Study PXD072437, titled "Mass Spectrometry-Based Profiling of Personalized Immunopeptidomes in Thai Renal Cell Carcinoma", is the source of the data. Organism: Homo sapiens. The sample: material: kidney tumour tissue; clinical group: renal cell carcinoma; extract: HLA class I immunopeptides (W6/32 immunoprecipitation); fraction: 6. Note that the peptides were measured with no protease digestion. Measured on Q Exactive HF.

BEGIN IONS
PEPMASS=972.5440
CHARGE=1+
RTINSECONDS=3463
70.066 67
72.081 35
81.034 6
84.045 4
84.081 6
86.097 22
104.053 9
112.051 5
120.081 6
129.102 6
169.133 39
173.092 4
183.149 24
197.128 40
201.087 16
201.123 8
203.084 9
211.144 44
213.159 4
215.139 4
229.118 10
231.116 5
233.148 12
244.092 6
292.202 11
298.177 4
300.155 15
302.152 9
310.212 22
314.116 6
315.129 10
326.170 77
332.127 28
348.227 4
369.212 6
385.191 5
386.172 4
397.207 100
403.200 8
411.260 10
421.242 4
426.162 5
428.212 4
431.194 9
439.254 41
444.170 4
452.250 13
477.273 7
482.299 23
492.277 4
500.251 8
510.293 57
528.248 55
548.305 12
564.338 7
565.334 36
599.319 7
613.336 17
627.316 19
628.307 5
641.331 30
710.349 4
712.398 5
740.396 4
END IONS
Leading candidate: LPVEAMVTI [near certain, 98%]
Modifications: none | Monoisotopic mass: 971.5362 Da | Error: +0.6 ppm | Backbone bonds with an ion: 6 of 8 | Source protein: ATPase WRNIP1 (WRNIP1, Q96S55) | Observed mass: 971.537 Da
Peak labels: 70.066: immonium P, 72.081: immonium V, 84.045: immonium E-H2O, 86.097: immonium L/I, 104.053: immonium M, 183.149: a2, 211.144: b2, 215.139: y2-H2O, 233.148: y2, 300.155: internal VEA, 302.152: internal AMV, 310.212: b3, 314.116: internal EAM-H2O, 326.170: internal PVE, 332.127: internal EAM, 397.207: internal PVEA, 403.200: internal AMVT, 411.260: a4, 421.242: b4-H2O, 431.194: internal VEAM, 439.254: b4, 482.299: a5, 492.277: b5-H2O, 510.293: b5, 528.248: internal PVEAM, 613.336: a6, 627.316: internal PVEAMV, 641.331: b6, 740.396: b7